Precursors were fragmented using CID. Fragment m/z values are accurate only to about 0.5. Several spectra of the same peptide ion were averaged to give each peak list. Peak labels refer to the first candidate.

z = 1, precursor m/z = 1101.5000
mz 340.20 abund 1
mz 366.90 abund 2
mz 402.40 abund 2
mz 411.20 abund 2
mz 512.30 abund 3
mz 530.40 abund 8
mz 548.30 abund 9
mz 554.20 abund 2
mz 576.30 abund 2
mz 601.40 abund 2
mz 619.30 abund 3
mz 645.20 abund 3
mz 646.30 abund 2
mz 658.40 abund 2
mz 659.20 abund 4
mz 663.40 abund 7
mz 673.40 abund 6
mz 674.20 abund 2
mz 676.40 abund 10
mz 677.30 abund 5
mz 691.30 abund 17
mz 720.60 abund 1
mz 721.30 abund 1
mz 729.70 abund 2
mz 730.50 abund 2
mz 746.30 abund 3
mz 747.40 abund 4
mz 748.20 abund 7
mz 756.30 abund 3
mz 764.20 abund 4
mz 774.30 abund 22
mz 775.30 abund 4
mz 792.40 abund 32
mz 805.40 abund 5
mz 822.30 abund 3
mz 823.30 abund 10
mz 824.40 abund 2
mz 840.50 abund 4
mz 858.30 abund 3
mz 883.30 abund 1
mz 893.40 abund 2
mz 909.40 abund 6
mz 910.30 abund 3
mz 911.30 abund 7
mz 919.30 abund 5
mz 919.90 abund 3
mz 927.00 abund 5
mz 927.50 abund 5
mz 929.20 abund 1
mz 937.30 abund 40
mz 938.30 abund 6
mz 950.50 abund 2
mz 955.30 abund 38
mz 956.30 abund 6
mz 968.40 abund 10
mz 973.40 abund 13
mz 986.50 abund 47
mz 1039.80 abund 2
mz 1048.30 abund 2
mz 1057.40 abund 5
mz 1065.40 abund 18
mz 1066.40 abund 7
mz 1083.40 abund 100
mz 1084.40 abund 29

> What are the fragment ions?
precursor-18 at 1083.40 | y8 at 986.50 | b8-18 at 937.30 | b8 at 955.30 | b7 at 792.40 | b7-18 at 774.30 | b6 at 691.30 | y8-18 at 968.40 | y7 at 823.30 | y6 at 676.40 | y4 at 548.30 | b8-18 iso1 at 938.30 | b8 iso1 at 956.30 | y6 iso1 at 677.30 | b7-18 iso1 at 775.30 | y7 iso1 at 824.40

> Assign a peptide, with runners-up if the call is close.
DYFGAHTYK
Posterior probability: 99%

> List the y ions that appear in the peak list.
y4, y6, y7 and y8.

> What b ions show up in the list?
b6, b7 and b8.